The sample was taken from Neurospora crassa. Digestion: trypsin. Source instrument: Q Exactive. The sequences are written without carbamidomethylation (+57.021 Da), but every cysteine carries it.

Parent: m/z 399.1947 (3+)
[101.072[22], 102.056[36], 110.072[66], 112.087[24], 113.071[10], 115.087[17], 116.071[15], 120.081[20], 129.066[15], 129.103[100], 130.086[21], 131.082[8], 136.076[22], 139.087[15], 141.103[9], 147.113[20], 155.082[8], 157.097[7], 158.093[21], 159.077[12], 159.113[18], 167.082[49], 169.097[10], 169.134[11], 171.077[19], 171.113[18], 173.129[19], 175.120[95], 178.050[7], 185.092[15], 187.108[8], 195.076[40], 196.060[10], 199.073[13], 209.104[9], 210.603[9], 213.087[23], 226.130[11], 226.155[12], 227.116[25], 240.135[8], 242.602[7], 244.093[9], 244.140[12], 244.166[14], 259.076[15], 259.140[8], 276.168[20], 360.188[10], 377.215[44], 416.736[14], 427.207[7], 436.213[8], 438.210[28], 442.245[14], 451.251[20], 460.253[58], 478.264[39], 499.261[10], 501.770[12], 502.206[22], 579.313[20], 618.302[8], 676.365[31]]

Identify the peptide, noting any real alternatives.
1. EM(ox)SRPTTTTR (very high, 99%)

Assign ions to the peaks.
m/z 102.056: a1
m/z 112.087: imm(R-NH3)
m/z 158.093: y1-NH3
m/z 175.120: y1
m/z 213.087: b2-CH4SO
m/z 259.076: b2-H2O
m/z 259.140: y2-NH3
m/z 276.168: y2
m/z 360.188: y3-NH3
m/z 377.215: y3
m/z 416.736: y7++
m/z 442.245: internal SRPT
m/z 451.251: y8-H2O++
m/z 460.253: y8++
m/z 478.264: y4
m/z 502.206: b4-H2O
m/z 579.313: y5
m/z 676.365: y6